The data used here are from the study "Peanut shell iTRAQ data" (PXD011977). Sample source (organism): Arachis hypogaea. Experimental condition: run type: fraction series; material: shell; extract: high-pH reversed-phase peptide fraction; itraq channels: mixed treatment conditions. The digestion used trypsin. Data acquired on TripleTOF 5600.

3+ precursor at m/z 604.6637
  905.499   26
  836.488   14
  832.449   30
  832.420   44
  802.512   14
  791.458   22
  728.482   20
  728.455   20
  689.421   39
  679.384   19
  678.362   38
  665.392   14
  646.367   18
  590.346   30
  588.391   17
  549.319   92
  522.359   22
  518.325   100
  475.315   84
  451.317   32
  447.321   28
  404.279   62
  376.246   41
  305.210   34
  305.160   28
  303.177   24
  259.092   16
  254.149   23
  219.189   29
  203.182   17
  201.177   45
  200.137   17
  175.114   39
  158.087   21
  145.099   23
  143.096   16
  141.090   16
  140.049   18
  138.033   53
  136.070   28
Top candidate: [+304.2054]-VNFGNANLEGAVFR
Chance of being right: 0.90
Alternatives: nothing close
Elemental formula: C74[13C]7H126N23[15N]O23 | Monoisotopic mass: 1810.9633 Da | Explained intensity: 28% | Source protein: Thylakoid lumenal 17.4 kDa protein (Ahy_A07g034132, A0A445CB18) | Residues the ladder does not order: G4-A6, N7-L8, G10-R14
Matched peaks:
  905.499   26 y8
  836.488   14 ?
  832.449   30 ?
  832.420   44 ?
  802.512   14 ?
  791.458   22 ?
  728.482   20 ?
  728.455   20 ?
  689.421   39 ?
  679.384   19 ?
  678.362   38 y6
  665.392   14 b3
  646.367   18 ?
  590.346   30 ?
  588.391   17 ?
  549.319   92 y5
  522.359   22 ?
  518.325   100 b2
  475.315   84 ?
  451.317   32 ?
  447.321   28 ?
  404.279   62 b1
  376.246   41 ?
  305.210   34 ?
  305.160   28 y2-NH3
  303.177   24 ?
  259.092   16 ?
  254.149   23 ?
  219.189   29 ?
  203.182   17 ?
  201.177   45 ?
  200.137   17 ?
  175.114   39 ?
  158.087   21 ?
  145.099   23 ?
  143.096   16 ?
  141.090   16 ?
  140.049   18 ?
  138.033   53 ?
  136.070   28 ?